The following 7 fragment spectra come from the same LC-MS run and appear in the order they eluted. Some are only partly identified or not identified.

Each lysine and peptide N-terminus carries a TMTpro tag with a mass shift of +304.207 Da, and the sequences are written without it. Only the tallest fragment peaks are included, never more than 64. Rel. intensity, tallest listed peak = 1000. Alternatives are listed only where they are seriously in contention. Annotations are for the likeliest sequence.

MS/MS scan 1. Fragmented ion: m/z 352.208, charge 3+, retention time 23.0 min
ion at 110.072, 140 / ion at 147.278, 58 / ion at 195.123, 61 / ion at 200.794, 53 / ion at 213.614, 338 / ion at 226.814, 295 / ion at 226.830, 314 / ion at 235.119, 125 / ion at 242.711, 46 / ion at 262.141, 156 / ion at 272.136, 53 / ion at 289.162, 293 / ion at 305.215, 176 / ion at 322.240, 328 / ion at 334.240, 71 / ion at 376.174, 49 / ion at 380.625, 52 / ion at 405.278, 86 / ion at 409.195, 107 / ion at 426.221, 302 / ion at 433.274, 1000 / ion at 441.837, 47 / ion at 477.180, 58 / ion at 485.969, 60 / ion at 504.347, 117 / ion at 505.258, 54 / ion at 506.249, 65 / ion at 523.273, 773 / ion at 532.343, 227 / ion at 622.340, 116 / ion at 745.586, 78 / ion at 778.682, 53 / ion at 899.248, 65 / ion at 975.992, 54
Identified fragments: immonium H at 110.072, y4(2+) at 213.614, int PH at 235.119, y5(2+) at 262.141, y3-NH3 at 272.136, y3 at 289.162, cleaved tag at 305.215, a1 at 405.278, y4-NH3 at 409.195, y4 at 426.221, b1 at 433.274, a2 at 504.347, y5-NH3 at 506.249, y5 at 523.273, b2 at 532.343, y6 at 622.340
Putative peptide: QVPHGGR
Estimated probability: 0.75
Other possibilities: other 0.25

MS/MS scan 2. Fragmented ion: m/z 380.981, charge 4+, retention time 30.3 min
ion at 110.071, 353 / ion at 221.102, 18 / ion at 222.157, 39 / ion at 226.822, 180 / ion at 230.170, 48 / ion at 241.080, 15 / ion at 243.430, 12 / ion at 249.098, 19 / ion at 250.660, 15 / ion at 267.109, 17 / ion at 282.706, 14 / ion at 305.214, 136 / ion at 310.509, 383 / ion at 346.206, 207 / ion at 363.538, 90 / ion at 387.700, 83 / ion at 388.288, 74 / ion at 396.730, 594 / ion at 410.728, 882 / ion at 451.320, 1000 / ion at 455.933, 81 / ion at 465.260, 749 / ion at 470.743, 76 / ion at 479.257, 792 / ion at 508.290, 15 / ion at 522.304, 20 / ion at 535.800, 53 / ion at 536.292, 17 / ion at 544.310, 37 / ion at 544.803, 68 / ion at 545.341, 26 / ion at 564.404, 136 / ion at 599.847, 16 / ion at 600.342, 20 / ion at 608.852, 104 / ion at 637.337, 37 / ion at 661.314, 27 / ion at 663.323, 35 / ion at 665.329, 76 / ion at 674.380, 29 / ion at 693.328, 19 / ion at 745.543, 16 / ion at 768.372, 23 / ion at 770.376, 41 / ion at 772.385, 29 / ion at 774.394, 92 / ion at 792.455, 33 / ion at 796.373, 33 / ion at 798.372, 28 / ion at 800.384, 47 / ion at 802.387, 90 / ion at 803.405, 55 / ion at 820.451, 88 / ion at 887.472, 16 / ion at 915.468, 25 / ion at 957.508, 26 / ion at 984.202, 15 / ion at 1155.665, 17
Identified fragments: immonium H at 110.071, int EH-H2O at 249.098, int EH at 267.109, y2(2+) at 282.706, cleaved tag at 305.214, b3(2+) at 346.206, b4(2+) at 410.728, y1 at 451.320, b5-NH3(2+) at 470.743, b5(2+) at 479.257, b6(2+) at 535.800, b2-NH3 at 545.341, y2 at 564.404, b3-NH3 at 674.380, a4 at 792.455, b4 at 820.451, b5 at 957.508
Putative peptide: RTEEHIK
Estimated probability: 0.75
Other possibilities: other 0.25

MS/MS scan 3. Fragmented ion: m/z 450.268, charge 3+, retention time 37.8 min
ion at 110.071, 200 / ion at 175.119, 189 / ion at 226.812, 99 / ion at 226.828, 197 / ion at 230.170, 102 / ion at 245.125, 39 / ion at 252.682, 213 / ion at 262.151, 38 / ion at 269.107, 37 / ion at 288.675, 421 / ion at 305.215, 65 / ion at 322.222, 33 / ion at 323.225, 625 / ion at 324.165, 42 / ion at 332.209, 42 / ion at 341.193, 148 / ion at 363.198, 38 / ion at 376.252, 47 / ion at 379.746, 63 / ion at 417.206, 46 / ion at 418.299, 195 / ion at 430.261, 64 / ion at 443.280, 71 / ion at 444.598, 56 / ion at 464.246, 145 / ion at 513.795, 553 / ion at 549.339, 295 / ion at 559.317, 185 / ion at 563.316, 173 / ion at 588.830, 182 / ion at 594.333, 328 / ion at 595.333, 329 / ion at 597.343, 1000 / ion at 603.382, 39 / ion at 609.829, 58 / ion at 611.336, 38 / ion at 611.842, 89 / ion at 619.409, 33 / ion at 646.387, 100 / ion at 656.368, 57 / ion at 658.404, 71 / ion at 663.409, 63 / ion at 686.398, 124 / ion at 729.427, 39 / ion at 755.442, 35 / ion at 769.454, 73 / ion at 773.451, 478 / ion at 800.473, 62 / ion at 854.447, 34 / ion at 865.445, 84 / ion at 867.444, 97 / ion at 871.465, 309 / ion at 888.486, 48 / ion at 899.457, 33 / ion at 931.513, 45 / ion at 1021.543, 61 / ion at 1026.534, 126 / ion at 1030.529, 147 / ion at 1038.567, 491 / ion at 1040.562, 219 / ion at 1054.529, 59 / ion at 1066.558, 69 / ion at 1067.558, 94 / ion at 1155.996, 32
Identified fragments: y1 at 175.119, y2-NH3 at 245.125, y2 at 262.151, b2(2+) at 288.675, cleaved tag at 305.215, y3 at 363.198, b5(2+) at 443.280, y4 at 464.246, b2-NH3 at 559.317, y5 at 563.316, b3-NH3 at 656.368, y7-H2O at 755.442, b4-NH3 at 769.454, y7 at 773.451, y8 at 888.486
Putative peptide: RDPLVTTSR
Estimated probability: 0.95
Other possibilities: none
Theoretical neutral mass: 1347.7795 Da; Share of listed intensity explained: 21%; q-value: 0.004

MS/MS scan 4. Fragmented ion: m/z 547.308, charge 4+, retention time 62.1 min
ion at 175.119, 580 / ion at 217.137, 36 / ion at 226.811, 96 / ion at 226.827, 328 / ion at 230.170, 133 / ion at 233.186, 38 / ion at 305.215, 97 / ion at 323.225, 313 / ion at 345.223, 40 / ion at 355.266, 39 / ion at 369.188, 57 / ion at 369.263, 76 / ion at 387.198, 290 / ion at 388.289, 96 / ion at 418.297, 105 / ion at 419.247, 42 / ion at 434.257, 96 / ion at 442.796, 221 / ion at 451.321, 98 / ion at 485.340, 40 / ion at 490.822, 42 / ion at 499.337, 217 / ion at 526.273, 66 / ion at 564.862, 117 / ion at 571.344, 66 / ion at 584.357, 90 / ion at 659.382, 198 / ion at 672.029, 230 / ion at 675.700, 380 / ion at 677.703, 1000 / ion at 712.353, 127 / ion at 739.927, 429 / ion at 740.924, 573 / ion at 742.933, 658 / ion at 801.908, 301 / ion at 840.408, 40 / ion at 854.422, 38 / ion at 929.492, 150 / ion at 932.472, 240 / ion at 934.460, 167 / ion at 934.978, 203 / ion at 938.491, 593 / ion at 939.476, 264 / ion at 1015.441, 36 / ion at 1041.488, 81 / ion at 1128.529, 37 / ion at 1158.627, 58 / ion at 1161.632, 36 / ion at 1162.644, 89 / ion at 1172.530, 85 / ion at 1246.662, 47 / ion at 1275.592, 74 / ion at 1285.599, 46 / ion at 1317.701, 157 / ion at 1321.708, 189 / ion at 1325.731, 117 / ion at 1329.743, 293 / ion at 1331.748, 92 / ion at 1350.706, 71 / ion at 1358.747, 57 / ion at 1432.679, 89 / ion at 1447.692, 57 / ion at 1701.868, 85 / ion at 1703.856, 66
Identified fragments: y1 at 175.119, cleaved tag at 305.215, y3-H2O at 369.188, b1(2+) at 369.263, y3 at 387.198, b2(2+) at 442.796, b3-NH3(2+) at 490.822, b3(2+) at 499.337, y4-NH3 at 526.273, b4(2+) at 564.862, y5-NH3 at 712.353, y6-NH3 at 840.408, y8-NH3 at 1041.488, y9-NH3 at 1172.530, y10-NH3 at 1285.599, y11-NH3 at 1432.679
Putative peptide: KFLMNSQWRPDR
Estimated probability: 0.90
Other possibilities: none
Theoretical neutral mass: 2185.2076 Da; Share of listed intensity explained: 21%; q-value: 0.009

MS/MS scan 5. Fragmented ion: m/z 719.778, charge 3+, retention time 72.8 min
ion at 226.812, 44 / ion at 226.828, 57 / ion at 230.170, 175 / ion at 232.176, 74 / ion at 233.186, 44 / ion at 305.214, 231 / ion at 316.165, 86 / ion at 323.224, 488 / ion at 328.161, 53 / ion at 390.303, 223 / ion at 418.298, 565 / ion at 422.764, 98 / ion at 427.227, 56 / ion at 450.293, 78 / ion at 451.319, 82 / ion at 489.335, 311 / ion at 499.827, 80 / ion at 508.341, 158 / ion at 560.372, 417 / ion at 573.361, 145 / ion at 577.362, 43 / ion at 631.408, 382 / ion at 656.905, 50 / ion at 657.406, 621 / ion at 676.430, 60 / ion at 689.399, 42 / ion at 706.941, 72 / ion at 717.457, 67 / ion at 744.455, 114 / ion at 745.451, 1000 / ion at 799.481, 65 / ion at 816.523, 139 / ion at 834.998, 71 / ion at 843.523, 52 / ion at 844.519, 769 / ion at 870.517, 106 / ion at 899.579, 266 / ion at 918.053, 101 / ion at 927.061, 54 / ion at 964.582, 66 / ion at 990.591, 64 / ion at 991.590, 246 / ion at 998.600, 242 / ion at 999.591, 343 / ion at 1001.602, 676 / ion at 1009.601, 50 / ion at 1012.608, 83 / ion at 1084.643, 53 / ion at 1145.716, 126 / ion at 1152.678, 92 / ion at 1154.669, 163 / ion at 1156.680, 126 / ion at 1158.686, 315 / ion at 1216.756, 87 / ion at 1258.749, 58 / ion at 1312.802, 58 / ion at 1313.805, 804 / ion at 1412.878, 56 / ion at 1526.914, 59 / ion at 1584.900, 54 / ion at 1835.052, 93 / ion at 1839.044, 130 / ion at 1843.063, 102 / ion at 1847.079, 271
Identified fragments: cleaved tag at 305.214, a1 at 390.303, b1 at 418.298, y1 at 451.319, b2 at 489.335, b3 at 560.372, y8(2+) at 799.481, y9(2+) at 834.998, y10(2+) at 870.517
Putative peptide: IAATKIDHTFK
Estimated probability: 0.40
Other possibilities: other 0.60

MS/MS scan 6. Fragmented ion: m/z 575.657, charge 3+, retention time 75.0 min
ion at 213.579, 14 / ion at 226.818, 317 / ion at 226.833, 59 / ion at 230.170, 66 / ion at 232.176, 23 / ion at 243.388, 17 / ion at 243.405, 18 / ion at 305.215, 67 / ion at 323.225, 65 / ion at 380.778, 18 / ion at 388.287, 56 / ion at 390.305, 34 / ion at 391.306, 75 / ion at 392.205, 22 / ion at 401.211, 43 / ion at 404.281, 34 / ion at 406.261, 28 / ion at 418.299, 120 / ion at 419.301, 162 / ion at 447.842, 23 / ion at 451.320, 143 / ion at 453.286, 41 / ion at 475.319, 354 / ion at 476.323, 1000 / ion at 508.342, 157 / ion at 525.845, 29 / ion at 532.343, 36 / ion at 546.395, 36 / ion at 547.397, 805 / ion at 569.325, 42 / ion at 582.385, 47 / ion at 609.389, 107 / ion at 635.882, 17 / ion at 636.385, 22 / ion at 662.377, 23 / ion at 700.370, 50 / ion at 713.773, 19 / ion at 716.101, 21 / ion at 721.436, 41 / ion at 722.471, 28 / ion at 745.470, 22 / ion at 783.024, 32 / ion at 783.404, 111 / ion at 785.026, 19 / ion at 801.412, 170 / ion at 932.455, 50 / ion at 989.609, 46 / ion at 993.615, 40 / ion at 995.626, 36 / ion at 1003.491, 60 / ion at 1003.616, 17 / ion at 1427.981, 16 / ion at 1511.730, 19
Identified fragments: cleaved tag at 305.215, b1 at 406.261, y1 at 451.320, y2 at 508.342, b2 at 569.325, y3 at 609.389, b3 at 700.370, y4 at 722.471, b4-H2O at 783.404, b4 at 801.412, b5 at 932.455, b6 at 1003.491
Putative peptide: TYMTMALTGK
Estimated probability: 0.99
Other possibilities: none
Theoretical neutral mass: 1723.9498 Da; Share of listed intensity explained: 21%; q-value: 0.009

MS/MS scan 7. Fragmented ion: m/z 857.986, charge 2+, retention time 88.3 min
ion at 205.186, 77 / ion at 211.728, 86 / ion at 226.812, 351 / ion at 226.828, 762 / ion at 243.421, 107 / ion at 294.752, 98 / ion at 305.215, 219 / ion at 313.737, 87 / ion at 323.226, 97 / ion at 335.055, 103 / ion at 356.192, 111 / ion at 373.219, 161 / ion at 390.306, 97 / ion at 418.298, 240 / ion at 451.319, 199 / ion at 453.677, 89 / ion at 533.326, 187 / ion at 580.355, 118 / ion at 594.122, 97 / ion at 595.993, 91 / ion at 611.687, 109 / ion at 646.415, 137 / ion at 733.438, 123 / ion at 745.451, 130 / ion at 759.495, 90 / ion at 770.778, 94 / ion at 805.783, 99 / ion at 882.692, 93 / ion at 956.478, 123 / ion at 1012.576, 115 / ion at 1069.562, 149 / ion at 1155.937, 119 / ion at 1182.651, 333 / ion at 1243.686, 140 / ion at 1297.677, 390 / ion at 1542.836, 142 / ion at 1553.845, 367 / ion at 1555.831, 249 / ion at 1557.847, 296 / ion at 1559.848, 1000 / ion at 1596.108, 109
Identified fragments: cleaved tag at 305.215, y3-NH3 at 356.192, y3 at 373.219, a1 at 390.306, b1 at 418.298, b2 at 533.326, b3 at 646.415, b4 at 759.495, y8 at 956.478, y9 at 1069.562, y10 at 1182.651, b8 at 1243.686, y11 at 1297.677
Putative peptide: IDIISSYFVPTR
Estimated probability: 0.85
Other possibilities: other 0.15
Theoretical neutral mass: 1713.9626 Da; Share of listed intensity explained: 31%; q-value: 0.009

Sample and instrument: The proteins underwent trypsin digestion. Measurements were performed with Orbitrap Fusion Lumos as the instrument.